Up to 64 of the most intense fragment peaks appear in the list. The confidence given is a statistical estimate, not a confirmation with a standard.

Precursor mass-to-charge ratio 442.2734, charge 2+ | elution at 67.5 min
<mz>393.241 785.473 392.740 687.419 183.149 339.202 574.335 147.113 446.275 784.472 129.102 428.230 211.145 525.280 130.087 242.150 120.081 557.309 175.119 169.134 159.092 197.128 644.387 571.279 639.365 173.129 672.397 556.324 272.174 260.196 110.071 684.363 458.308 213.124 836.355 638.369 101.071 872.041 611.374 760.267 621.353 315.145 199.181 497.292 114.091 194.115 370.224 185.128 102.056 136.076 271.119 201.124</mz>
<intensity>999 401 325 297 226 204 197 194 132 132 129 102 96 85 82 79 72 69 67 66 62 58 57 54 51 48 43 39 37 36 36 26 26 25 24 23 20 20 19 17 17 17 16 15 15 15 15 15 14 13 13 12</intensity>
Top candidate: VPLQWLK
Probability: 0.99
Other possibilities: none
Modified residues: none; Theoretical neutral mass: 882.5327 Da; Explained intensity: 46%; Backbone bonds with an ion: 6 of 6; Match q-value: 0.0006; Precursor neutral mass: 882.532 Da
Fragment ions: 147.113 y1, 260.196 y2, 446.275 y3, 574.335 y4, 687.419 y5, 784.472 y6, 392.740 y6 2+, 197.128 b2, 129.102 y1-H2O, 130.087 y1-NH3, 556.324 y4-H2O, 557.309 y4-NH3, 169.134 a2, 339.202 int(PLQ), 428.230 int(LQW), 525.280 int(PLQW), 638.369 int(PLQWL), 101.071 Imm-Q, 159.092 Imm-W

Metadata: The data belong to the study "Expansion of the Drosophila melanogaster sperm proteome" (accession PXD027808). Biological source: Drosophila melanogaster. Conditions of this sample: strain: w1118; material: sperm from seminal vesicles; time: 7 days old; medium: cornmeal medium. Digestion: trypsin. Which instrument? Q Exactive.